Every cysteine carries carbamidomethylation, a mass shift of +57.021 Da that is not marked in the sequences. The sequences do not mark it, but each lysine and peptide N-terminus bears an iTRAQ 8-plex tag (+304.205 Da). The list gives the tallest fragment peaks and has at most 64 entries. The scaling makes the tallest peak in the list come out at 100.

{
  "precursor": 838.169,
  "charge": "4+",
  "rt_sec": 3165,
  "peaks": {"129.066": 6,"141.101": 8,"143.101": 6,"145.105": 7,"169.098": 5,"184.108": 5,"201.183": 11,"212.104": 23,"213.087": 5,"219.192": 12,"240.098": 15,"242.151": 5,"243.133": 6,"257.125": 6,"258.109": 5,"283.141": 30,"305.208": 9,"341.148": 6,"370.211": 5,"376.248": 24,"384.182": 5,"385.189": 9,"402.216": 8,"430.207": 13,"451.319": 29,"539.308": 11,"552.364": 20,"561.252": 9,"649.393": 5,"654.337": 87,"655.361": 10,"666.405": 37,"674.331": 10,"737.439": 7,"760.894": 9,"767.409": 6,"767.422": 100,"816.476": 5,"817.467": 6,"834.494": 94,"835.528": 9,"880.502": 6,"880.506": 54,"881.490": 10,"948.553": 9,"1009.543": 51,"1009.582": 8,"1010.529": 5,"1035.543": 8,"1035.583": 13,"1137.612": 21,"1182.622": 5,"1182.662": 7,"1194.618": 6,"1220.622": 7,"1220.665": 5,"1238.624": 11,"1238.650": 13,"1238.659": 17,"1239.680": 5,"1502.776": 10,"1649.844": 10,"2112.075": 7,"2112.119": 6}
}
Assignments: {"y1 +K": 451.319, "y2 +T": 552.364, "y3 +N": 666.405, "y4 +A": 737.439, "y5 +P": 834.494, "y6 +N": 948.553, "y7 +S": 1035.583, "y8 +F": 1182.662, "y16": 2112.075, "b1 +A": 376.248, "b2 +Y": 539.308, "b3 +D": 654.337, "b4 +L": 767.422, "b5 +L": 880.506, "b6 +E": 1009.543, "b7 +Q": 1137.612, "b8 +T": 1238.659, "y3-NH3": 649.393, "y5-H2O": 816.476, "y5-NH3": 817.467, "b8-H2O": 1220.665, "b11-H2O": 1502.776, "b12-H2O": 1649.844, "int. PA-CO": 141.101, "int. PA": 169.098, "int. PN-CO": 184.108, "int. PN": 212.104, "int. EQ-H2O": 240.098, "int. LQ": 242.151, "int. LE": 243.133, "int. QQ": 257.125, "int. EQ": 258.109, "int. PNA": 283.141, "int. LQQ": 370.211, "int. TPNA": 384.182, "int. PNAF": 430.207, "int. PNAFM": 561.252, "int. PNAFML": 674.331, "cleaved tag": 305.208, "b8 iso1": 1239.680}
Putative peptide: AYDLLEQTPNAFMLQQFSNPANTK (prob. 0.99)
Modifications: only the fixed ones
Calculated monoisotopic mass: 3348.7274 Da
Explained intensity: 81%
Backbone bonds with an ion: 16 of 23
Neutral mass: 3348.647 Da

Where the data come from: organism=Arachis hypogaea. Sample conditions: run type: fraction series; material: shell; extract: high-pH reversed-phase peptide fraction; itraq channels: mixed treatment conditions. The proteins were cleaved with trypsin. Note that the instrument was TripleTOF 5600.